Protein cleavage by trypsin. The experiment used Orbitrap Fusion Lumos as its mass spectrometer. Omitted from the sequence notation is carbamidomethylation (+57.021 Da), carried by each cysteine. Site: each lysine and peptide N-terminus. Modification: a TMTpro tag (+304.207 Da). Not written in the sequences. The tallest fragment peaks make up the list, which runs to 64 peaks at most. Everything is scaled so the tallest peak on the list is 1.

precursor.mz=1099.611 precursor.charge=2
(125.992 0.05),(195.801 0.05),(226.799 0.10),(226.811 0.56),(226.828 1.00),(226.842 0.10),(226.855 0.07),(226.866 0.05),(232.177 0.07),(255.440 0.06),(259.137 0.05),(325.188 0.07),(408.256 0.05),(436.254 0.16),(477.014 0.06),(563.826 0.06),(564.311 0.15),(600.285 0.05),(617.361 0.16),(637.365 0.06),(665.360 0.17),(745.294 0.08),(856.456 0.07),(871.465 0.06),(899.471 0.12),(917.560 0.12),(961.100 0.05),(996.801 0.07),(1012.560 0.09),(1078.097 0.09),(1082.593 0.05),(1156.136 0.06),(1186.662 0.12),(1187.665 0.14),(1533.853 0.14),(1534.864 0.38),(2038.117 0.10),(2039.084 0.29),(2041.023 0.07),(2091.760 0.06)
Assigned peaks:
m/z 665.360: b3
m/z 617.361: y5
m/z 436.254: b1
m/z 564.311: b2
m/z 1187.665: y10+i
m/z 1533.853: y13
m/z 899.471: b5
m/z 1186.662: y10
m/z 1012.560: b6
m/z 637.365: a3
m/z 408.256: a1
m/z 259.137: y2-NH3
Candidates: {"MQTPHILIVEDELVTR": "90%"}
PTMs: only the fixed ones
Intensity explained: 27%
Bond coverage: 6 of 15
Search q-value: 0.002